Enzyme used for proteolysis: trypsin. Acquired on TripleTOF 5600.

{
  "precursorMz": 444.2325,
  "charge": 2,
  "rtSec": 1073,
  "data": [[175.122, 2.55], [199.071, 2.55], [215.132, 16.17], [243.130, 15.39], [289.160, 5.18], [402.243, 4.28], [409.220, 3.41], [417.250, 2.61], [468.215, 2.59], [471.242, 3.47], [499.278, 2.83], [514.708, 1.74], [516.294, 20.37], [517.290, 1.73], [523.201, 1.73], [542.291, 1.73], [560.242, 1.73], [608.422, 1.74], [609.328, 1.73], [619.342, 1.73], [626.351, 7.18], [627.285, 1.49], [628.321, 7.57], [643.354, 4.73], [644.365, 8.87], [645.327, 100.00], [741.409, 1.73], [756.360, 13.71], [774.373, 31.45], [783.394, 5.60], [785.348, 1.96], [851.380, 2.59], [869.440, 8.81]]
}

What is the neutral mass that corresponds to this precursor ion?
The neutral mass is 886.450 Da, from (m/z − 1.00728) × 2.

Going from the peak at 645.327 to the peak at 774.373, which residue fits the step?
A residue mass of 129.043, that of glutamate (E), matches the observed gap of 129.046.

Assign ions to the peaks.
y1 +R at 175.122 | y2 +N at 289.160 | y3 +L at 402.243 | y4 +N at 516.294 | y5 +E at 645.327 | y6 +E at 774.373 | b2 +LE at 243.130 | y6-H2O at 756.360 | b4-H2O at 468.215

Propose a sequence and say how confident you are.
LEENLNR
Confidence: 0.99